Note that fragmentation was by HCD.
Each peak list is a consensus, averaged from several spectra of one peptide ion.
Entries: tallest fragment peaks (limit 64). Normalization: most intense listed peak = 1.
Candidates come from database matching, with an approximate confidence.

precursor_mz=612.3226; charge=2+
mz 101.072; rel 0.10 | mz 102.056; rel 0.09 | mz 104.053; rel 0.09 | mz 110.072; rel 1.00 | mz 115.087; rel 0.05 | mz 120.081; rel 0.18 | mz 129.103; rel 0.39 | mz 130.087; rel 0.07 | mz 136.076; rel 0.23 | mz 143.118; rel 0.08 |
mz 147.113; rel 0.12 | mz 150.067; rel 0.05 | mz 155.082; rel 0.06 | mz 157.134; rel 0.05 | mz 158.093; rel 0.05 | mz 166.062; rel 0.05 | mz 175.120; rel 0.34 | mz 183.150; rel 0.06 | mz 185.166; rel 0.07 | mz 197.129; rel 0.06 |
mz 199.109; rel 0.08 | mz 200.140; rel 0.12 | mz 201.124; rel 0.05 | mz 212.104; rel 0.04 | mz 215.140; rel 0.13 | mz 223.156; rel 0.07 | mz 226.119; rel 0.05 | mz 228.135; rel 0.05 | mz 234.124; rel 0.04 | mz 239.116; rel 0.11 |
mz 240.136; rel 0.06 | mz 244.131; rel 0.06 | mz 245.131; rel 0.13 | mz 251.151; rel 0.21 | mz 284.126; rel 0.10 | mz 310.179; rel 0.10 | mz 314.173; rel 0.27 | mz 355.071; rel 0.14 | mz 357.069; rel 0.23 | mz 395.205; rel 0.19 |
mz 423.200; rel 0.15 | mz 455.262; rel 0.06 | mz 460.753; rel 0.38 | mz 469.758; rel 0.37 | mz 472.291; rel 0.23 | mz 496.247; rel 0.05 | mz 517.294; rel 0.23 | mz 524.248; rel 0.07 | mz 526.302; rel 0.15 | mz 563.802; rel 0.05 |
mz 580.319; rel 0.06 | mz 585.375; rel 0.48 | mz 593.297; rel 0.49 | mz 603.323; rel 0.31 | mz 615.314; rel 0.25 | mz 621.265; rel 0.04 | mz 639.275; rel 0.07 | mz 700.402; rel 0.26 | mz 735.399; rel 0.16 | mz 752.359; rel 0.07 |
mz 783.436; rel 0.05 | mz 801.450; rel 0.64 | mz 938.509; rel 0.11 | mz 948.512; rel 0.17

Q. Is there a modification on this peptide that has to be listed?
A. No.

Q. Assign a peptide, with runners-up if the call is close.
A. GDLHTDLPSIR
Reliability: 0.99

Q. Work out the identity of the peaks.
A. H immonium at 110.072, y1-NH3 at 158.093, y1 at 175.120, int. SI at 201.124, int. LH-CO at 223.156, int. HT at 239.116, int. LH at 251.151, a4 at 395.205, b4 at 423.200, y4-NH3 at 455.262, y8-H2O++ at 460.753, y8++ at 469.758, y4 at 472.291, a5 at 496.247, y9-H2O++ at 517.294, b5 at 524.248, y9++ at 526.302, y5 at 585.375, parent-H2O++ at 603.323, b6-H2O at 621.265, b6 at 639.275, y6 at 700.402, b7 at 752.359, y7-H2O at 783.436, y7 at 801.450, y8 at 938.509

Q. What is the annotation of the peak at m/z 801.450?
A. The ion y7 accounts for m/z 801.450: the last 7 residues (TDLPSIR), charge 1+.

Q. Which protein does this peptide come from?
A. tRNA dimethylallyltransferase (miaA, P16384), residues 237 to 247.

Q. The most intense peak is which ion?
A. Ion H immonium is the peak at m/z 110.072: the immonium ion of histidine.